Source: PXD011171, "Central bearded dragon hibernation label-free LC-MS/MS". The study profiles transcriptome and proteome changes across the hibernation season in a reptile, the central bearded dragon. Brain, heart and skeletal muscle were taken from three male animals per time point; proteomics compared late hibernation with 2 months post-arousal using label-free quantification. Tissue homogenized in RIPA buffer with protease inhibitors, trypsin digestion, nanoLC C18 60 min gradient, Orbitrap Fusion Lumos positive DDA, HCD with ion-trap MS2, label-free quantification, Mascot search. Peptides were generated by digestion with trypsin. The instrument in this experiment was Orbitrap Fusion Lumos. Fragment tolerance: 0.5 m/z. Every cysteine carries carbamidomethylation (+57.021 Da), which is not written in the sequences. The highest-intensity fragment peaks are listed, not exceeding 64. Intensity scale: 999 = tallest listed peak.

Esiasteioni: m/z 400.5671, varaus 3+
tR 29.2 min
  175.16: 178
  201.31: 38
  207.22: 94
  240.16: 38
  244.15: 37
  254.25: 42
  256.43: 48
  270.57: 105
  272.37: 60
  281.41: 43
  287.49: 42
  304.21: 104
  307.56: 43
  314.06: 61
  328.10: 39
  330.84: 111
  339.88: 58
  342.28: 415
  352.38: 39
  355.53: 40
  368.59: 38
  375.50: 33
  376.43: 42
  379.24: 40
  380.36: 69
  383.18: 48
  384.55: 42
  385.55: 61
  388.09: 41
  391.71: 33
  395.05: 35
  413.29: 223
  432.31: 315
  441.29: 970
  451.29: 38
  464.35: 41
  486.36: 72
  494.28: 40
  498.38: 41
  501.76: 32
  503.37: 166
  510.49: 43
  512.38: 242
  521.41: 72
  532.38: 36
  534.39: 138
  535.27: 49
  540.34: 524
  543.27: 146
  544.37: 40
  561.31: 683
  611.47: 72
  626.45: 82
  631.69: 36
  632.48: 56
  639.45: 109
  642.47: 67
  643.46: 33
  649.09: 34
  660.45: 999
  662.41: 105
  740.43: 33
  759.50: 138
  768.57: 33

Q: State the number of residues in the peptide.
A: 10 residues.

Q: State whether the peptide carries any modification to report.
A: No, nothing to report.

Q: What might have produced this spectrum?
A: RGQVVVEKER - 0.99

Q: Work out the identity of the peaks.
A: 175.16 (y1+), 270.57 (b5++), 304.21 (y2+), 330.84 (y5++), 342.28 (b3+), 380.36 (y6++), 413.29 (a4+), 432.31 (y3+), 441.29 (b4+), 540.34 (b5+), 543.27 (y4-H2O+), 561.31 (y4+), 639.45 (b6+), 660.45 (y5+), 759.50 (y6+), 768.57 (b7+)